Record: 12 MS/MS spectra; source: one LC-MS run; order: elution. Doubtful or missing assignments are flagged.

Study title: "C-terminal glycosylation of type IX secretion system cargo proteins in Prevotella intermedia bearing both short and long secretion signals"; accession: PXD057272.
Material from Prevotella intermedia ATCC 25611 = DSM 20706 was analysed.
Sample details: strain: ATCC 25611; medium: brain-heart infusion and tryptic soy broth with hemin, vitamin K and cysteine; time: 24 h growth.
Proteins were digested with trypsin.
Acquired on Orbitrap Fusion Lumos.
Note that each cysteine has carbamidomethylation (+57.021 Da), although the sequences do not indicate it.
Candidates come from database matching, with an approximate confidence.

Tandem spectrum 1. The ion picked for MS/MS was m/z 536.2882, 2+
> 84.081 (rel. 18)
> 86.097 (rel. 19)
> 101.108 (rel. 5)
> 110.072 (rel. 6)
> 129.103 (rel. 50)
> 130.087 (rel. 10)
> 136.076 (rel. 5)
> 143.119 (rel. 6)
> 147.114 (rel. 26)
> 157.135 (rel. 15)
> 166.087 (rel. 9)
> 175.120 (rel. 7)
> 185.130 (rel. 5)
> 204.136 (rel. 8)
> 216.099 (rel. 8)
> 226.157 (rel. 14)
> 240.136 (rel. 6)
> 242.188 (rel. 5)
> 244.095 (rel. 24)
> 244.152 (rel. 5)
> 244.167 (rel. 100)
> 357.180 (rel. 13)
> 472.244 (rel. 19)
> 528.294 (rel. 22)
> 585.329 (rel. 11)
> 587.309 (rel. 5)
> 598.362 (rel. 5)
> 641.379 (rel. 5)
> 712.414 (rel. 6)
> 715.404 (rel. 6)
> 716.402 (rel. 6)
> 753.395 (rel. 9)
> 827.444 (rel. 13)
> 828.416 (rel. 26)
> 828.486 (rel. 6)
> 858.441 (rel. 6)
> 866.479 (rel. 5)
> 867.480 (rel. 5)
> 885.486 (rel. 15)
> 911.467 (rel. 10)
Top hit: NEIKLDDPK (confident)
Modifications: none
Error: +1.0 ppm
Backbone bonds with an ion: 6 of 8
Annotation: K-17 immonium 84.08 | L/I immonium 86.10 | K immonium 101.11 | y1-18 129.10 | y1-17 130.09 | y1 147.11 | a2 216.10 | y2-18 226.16 | int IK 242.19 | b2 244.10 | y2 244.17 | b3 357.18 | int KLDD 472.24 | y5 587.31 | b5 598.36 | y6 715.40 | b7 828.42 | y7 828.49
Probable co-eluting peptide: VM[+15.9949]DAIPQQR [z=2] - y1 175.12 | y4 528.29 | y5 641.38 | y6 712.41 | y7 827.44

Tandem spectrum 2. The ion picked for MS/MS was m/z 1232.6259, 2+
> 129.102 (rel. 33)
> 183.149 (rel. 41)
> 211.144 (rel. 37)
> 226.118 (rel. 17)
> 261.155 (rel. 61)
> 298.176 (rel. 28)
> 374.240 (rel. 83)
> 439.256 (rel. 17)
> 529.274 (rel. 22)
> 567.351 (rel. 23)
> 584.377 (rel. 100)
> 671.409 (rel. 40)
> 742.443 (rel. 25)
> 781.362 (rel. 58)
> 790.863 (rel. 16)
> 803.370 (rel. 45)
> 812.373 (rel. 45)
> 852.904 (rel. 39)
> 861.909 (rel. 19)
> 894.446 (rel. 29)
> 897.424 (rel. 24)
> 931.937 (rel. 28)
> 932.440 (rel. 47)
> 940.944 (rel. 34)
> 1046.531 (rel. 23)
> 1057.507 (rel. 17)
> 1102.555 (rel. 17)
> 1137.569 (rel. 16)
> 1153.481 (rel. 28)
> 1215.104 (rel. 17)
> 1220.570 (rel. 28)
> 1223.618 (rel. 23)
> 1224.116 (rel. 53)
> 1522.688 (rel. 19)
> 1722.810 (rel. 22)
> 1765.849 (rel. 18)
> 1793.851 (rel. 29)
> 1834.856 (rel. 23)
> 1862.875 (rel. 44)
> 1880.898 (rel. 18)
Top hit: EKDRHDIYYTSNTVASPILNK (confident)
Modifications: none
Error: -0.9 ppm
Backbone bonds with an ion: 12 of 20
Annotation: y1-18 129.10 | int PI-28 183.15 | int PI 211.14 | y2 261.16 | int SPI 298.18 | y3 374.24 | b4 529.27 | y5-17 567.35 | y5 584.38 | y6 671.41 | y7 742.44 | b6 781.36 | b13-18^2 803.37 | b13^2 812.37 | b14-18^2 852.90 | b14^2 861.91 | b7 894.45 | b15^2 897.42 | b16-18^2 931.94 | b16-18^2 13C 932.44 | b16^2 940.94 | b8 1057.51 | b19^2 1102.56 | b9 1220.57 | precursor-18^2 1223.62 | precursor-17^2 1224.12 | b12 1522.69 | b14 1722.81 | a15 1765.85 | b15 1793.85 | b16-18 1862.88

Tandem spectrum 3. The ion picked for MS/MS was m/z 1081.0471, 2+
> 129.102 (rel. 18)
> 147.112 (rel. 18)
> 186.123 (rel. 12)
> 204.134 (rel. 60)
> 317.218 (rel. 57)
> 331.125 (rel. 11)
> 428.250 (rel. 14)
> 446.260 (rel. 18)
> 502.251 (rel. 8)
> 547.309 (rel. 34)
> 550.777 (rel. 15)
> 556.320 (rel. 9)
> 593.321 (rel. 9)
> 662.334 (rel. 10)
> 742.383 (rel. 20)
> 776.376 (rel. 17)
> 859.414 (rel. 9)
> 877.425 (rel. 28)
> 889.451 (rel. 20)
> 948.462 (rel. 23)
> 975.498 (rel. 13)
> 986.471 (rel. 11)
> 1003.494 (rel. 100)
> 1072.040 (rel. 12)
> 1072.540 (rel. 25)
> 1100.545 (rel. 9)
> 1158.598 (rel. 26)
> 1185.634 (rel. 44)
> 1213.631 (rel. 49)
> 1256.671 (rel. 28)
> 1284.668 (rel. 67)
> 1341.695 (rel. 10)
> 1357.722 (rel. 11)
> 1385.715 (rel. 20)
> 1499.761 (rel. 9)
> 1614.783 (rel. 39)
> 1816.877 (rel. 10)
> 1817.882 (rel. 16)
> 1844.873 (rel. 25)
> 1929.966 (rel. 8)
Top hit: LTAGGRGEFNPLATNDTELGK (confident)
Modifications: none
Error: -0.7 ppm
Backbone bonds with an ion: 14 of 20
Annotation: y1-18 129.10 | y1 147.11 | y2-18 186.12 | y2 204.13 | y3 317.22 | int TND 331.13 | y4-18 428.25 | y4 446.26 | b10^2 502.25 | y5 547.31 | b11^2 550.78 | b6 556.32 | y6 662.33 | b8 742.38 | y7 776.38 | y8-18 859.41 | y8 877.43 | b9 889.45 | y9 948.46 | a10 975.50 | b10-17 986.47 | b10 1003.49 | precursor-18^2 1072.04 | precursor-17^2 1072.54 | b11 1100.55 | y11 1158.60 | a12 1185.63 | b12 1213.63 | a13 1256.67 | b13 1284.67 | a14 1357.72 | b14 1385.72 | b15 1499.76 | b16 1614.78 | a18 1816.88 | a18 13C 1817.88 | b18 1844.87

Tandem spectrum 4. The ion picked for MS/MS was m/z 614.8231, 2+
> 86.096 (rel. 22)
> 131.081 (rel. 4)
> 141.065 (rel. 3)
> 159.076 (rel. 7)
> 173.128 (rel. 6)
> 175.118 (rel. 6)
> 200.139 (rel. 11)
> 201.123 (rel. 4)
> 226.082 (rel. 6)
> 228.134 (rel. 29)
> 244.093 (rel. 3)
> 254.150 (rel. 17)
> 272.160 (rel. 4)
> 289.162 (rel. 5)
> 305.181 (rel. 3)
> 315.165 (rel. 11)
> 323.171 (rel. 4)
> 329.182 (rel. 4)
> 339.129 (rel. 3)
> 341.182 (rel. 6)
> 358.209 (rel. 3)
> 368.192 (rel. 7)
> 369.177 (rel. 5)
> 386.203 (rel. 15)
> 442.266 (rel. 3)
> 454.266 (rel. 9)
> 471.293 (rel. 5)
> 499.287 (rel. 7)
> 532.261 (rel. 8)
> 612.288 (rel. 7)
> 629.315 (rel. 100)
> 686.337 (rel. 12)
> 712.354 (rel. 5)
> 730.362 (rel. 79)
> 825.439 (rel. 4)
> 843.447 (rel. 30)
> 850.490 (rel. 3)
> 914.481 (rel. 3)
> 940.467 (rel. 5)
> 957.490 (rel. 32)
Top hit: ASLNITPGWNR (confident)
Modifications: none
Error: -3.6 ppm
Backbone bonds with an ion: 8 of 10
Annotation: L/I immonium 86.10 | a2 131.08 | b2-18 141.07 | b2 159.08 | int SL-28 173.13 | y1 175.12 | int LN-28 200.14 | int SL 201.12 | int LN 228.13 | b3-18 254.15 | b3 272.16 | y2 289.16 | int SLN 315.17 | int NIT 329.18 | a4 358.21 | b4-18 368.19 | b4-17 369.18 | b4 386.20 | int LNIT 442.27 | a5 471.29 | b5 499.29 | y4 532.26 | y5-17 612.29 | y5 629.32 | y6-18 712.35 | y6 730.36 | y7-18 825.44 | y7 843.45 | y8-17 940.47 | y8 957.49

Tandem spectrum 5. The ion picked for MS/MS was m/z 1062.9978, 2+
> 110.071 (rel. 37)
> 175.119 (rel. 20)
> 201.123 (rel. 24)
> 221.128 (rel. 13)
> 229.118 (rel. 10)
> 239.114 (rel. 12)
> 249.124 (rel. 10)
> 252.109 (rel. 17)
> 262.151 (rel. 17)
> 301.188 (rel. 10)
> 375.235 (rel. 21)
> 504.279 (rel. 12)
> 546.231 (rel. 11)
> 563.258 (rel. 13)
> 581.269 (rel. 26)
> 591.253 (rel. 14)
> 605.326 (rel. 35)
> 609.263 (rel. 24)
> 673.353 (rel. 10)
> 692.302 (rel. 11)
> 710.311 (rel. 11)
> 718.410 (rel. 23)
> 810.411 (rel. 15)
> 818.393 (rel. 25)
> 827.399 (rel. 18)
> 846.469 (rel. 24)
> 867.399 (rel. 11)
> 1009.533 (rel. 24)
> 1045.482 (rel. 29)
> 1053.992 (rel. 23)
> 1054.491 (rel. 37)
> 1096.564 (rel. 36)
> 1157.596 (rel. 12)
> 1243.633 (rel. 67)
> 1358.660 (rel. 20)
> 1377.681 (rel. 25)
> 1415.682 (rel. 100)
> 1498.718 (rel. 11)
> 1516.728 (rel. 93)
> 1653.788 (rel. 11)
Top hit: EVENHTGDFSYQITEISR (confident)
Modifications: none
Error: +2.4 ppm
Backbone bonds with an ion: 15 of 17
Annotation: H immonium 110.07 | y1 175.12 | a2 201.12 | b2 229.12 | int HT 239.11 | int NH 252.11 | y2 262.15 | y3 375.24 | y4 504.28 | a5 581.27 | b5-18 591.25 | y5 605.33 | b5 609.26 | b6-18 692.30 | b6 710.31 | y6 718.41 | y14-18^2 818.39 | y14^2 827.40 | y7 846.47 | y8 1009.53 | precursor-18^2 1053.99 | precursor-17^2 1054.49 | y9 1096.56 | y10 1243.63 | y11 1358.66 | y12 1415.68 | y13-18 1498.72 | y13 1516.73 | y14 1653.79
Probable co-eluting peptide: TFEEEIGYYALHKEDGPK [z=2] - b2 249.12 | y3 301.19 | y6 673.35 | y7 810.41 | y10 1157.60 | y12 1377.68

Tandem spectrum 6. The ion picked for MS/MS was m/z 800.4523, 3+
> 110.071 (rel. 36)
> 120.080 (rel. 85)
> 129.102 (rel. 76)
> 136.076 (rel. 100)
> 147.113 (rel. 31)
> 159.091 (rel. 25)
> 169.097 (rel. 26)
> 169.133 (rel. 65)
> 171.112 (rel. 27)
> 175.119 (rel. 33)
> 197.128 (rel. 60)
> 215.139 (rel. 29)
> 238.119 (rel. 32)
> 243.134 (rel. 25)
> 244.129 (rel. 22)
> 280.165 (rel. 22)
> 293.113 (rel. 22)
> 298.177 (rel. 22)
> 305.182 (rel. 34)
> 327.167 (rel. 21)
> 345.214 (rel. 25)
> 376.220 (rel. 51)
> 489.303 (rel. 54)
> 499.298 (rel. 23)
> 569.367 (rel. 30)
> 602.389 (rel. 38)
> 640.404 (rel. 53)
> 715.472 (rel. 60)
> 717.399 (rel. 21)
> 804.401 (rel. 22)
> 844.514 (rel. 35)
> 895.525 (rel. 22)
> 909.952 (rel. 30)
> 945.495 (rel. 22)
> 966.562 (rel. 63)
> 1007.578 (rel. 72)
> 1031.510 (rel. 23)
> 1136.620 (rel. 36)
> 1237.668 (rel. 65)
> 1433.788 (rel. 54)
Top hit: EKVVIAPASAPVTEYELIIAGTK (confident)
Modifications: none
Error: -0.4 ppm
Backbone bonds with an ion: 14 of 22
Annotation: y1-18 129.10 | Y immonium 136.08 | y1 147.11 | int AP 169.10 | int PV-28 169.13 | int PV 197.13 | int EL-28 215.14 | int EL 243.13 | int PVT-18 280.17 | int EY 293.11 | int PVT 298.18 | y3 305.18 | int APAS 327.17 | y4 376.22 | y5 489.30 | b5 569.37 | y6 602.39 | b6 640.40 | y7 715.47 | y13^2 717.40 | y8 844.51 | b9 895.53 | b10 966.56 | y9 1007.58 | y10 1136.62 | y11 1237.67 | y13 1433.79

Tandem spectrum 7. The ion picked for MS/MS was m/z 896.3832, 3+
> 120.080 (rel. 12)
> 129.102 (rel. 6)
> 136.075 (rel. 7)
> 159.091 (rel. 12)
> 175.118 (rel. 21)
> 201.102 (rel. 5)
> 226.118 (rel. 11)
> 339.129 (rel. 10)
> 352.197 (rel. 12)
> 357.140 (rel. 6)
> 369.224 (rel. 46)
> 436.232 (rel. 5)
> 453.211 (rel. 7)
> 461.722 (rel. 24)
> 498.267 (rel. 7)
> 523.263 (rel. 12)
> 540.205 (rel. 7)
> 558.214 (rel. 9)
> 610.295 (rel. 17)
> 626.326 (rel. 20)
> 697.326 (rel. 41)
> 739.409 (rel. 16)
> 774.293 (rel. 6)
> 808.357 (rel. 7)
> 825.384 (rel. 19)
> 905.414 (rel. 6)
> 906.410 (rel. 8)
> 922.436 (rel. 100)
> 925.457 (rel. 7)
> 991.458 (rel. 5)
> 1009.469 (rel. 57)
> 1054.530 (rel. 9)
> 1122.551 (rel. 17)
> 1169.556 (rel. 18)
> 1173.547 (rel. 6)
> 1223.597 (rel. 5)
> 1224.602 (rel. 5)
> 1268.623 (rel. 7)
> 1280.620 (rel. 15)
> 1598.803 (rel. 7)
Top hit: CFSAKELFDMDCNFDQCKFPK (tentative)
Annotation: F immonium 120.08 | y1-18 129.10 | y7-17^2 453.21 | y7^2 461.72 | y7-17 905.41 | y7 922.44

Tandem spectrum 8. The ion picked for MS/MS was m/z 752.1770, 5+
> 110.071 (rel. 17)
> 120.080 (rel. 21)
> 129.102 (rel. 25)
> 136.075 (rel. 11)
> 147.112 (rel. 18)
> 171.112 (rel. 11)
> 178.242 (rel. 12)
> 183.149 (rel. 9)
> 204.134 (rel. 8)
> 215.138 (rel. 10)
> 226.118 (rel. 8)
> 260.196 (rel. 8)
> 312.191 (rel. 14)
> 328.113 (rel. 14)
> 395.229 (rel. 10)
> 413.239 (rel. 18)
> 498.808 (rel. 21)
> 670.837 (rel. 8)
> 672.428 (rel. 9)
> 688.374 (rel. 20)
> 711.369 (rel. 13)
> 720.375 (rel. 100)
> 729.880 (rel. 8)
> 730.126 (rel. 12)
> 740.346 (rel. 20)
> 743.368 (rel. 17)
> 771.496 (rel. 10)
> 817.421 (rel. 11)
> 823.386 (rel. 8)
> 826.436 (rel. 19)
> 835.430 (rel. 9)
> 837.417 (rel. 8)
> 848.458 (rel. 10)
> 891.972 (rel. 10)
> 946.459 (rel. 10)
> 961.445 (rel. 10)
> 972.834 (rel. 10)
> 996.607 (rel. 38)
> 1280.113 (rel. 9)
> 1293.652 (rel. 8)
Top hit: TPITPDDTPDDIADKEHILEMEHFPQVIEAVLK (fairly confident)
Modifications: none
Error: -3.1 ppm
Backbone bonds with an ion: 11 of 32
Protein: Phosphoribosylglycinamide formyltransferase (purN, A0A246EX91)
Annotation: H immonium 110.07 | F immonium 120.08 | y1-18 129.10 | y1 147.11 | a2 171.11 | int IT 215.14 | int PQ 226.12 | y2 260.20 | b3 312.19 | int PDD 328.11 | b4-18 395.23 | b4 413.24 | y9^2 498.81 | y6 672.43 | b7 740.35 | y7 771.50 | b8-18 823.39 | y14-18^2 826.44 | y14^2 835.43 | y15^2 891.97 | y25^3 972.83 | y9 996.61

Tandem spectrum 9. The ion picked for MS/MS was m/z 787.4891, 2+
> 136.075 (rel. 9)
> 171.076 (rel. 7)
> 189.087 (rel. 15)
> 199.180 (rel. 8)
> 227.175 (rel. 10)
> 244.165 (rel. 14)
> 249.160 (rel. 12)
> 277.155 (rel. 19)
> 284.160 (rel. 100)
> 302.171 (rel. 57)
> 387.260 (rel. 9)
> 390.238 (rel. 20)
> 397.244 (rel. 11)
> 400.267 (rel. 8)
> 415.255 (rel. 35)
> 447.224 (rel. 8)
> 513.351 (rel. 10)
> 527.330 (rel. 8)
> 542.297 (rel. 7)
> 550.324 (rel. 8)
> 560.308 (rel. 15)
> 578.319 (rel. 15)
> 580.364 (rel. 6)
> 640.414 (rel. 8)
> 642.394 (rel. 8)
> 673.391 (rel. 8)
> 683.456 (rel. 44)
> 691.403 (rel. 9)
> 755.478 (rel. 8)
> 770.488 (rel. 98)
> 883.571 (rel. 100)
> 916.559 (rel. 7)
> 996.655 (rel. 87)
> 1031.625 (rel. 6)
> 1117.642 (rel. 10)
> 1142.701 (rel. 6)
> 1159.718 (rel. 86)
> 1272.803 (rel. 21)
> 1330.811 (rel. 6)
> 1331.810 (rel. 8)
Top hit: STLLYLISGLLRPK (confident)
Modifications: none
Error: +2.1 ppm
Backbone bonds with an ion: 10 of 13
Annotation: Y immonium 136.08 | b2-18 171.08 | b2 189.09 | int LL-28 199.18 | int LL 227.18 | y2 244.17 | int LY-28 249.16 | int LY 277.16 | b3-18 284.16 | b3 302.17 | a4 387.26 | int LLY 390.24 | b4-18 397.24 | y3 400.27 | b4 415.26 | y4 513.35 | a5 550.32 | b5-18 560.31 | b5 578.32 | y10^2 580.36 | b6-18 673.39 | y6 683.46 | b6 691.40 | y7 770.49 | y8 883.57 | y9 996.66 | y10-17 1142.70 | y10 1159.72 | y11 1272.80 | b12 1330.81 | b12 13C 1331.81

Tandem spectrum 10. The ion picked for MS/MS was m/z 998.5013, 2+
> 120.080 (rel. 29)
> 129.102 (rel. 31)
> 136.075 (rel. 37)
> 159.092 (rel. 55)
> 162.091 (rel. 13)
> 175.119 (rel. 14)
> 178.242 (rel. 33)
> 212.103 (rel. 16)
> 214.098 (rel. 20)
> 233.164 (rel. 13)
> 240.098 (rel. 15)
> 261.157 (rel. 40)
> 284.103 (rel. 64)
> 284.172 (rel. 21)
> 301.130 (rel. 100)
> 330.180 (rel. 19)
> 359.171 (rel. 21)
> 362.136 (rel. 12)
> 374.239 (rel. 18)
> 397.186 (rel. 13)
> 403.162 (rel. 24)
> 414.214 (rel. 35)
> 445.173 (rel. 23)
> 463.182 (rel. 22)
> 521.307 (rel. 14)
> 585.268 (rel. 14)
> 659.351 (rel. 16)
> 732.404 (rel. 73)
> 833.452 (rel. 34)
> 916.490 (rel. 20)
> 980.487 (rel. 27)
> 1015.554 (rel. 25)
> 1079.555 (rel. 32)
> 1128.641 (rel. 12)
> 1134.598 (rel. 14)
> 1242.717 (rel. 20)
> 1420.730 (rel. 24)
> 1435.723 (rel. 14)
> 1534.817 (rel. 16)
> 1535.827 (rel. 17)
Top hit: WNLFDQIVM[+15.9949]TPNFLNK (confident)
Modifications: oxidation on M9
Error: -2.2 ppm
Backbone bonds with an ion: 10 of 15
Annotation: F immonium 120.08 | y1-18 129.10 | W immonium 159.09 | int PN 212.10 | y2 261.16 | b2-17 284.10 | b2 301.13 | int PNF 359.17 | y3 374.24 | b3-17 397.19 | b3 414.21 | y4 521.31 | y6 732.40 | y7 833.45 | y8-64 916.49 | y8 980.49 | y9-64 1015.55 | y9 1079.56 | y10-64 1128.64 | y12 1435.72

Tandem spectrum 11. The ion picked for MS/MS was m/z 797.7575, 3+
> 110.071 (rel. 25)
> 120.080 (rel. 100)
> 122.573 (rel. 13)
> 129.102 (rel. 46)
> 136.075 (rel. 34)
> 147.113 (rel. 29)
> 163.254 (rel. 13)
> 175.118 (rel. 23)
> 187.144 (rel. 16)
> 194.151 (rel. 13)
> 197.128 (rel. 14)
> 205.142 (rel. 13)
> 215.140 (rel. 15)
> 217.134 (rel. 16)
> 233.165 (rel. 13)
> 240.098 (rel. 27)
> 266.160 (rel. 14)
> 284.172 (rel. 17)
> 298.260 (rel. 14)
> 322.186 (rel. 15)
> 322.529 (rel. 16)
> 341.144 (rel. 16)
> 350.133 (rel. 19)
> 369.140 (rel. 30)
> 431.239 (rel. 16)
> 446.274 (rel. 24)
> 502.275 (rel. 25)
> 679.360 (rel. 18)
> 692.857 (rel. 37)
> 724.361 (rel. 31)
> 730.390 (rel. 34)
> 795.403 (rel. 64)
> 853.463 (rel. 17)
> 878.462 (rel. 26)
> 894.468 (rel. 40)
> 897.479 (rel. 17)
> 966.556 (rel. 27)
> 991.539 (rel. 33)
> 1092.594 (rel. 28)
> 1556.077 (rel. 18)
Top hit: AIHLRDFITMGELVAYDAISR (fairly confident)
Modifications: none
Error: +3.8 ppm
Backbone bonds with an ion: 9 of 20
Protein: succinate dehydrogenase (sdhA, A0A0S3UKA6)
Annotation: H immonium 110.07 | F immonium 120.08 | y2-18^2 122.57 | Y immonium 136.08 | y1 175.12 | int IT-28 187.14 | int IT-18 197.13 | int IT 215.14 | b3 322.19 | int AYD 350.13 | y4 446.27 | b12^2 692.86 | y6 724.36 | y7 795.40 | b7 853.46 | y8 894.47 | b8 966.56

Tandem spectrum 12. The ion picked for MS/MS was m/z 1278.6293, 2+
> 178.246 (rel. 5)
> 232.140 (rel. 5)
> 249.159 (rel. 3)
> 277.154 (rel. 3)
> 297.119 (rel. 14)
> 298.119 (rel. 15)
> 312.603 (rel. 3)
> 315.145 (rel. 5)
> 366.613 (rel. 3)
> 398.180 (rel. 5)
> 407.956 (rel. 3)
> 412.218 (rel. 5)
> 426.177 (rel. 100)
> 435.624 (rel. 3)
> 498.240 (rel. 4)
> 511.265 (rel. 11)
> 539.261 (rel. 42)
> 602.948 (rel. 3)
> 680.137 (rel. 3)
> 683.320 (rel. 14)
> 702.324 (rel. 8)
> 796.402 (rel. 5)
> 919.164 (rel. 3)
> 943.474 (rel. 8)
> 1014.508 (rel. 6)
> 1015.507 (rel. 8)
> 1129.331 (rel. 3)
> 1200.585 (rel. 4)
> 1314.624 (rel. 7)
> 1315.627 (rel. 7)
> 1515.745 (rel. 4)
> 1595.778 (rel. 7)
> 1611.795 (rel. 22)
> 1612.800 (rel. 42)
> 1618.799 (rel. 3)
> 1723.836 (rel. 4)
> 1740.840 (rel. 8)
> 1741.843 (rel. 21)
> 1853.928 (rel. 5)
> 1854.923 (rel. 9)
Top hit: [+42.0106]-TRADSELKICIFCGARPNFMK (tentative)
Annotation: y4 539.26 | b8 943.47 | b13-18 1618.80 | y14 1741.84 | y15 1854.92